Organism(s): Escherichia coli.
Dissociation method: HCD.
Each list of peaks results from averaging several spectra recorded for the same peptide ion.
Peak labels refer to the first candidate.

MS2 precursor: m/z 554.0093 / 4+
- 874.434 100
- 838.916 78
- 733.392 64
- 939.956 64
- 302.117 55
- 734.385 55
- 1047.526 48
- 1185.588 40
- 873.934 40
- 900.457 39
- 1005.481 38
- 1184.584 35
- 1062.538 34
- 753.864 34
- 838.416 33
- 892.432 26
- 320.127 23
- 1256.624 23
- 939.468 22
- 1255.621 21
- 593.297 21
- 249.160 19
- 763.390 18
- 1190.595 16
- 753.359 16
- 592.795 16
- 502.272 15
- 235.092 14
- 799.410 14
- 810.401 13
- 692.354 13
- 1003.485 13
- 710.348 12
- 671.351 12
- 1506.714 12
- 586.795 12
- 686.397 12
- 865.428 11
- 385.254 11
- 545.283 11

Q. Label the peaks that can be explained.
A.
y5: 671.351
y6 +Q: 799.410
y7 +T: 900.457
y8 +F: 1047.526
y9 +H: 1184.584
y9 2+: 592.795
y10 +A: 1255.621
y12 2+ +SY: 753.359
y14 2+ +GL: 838.416
y15 2+ +A: 873.934
b3 +STM: 320.127
y15-NH3 2+: 865.428
b3-H2O: 302.117
y9 2+ M+1: 593.297
y9 M+1: 1185.588
y10 M+1: 1256.624

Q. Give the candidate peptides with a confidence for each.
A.
1. STMM(ox)AGLSYAHFTQYGYLR	high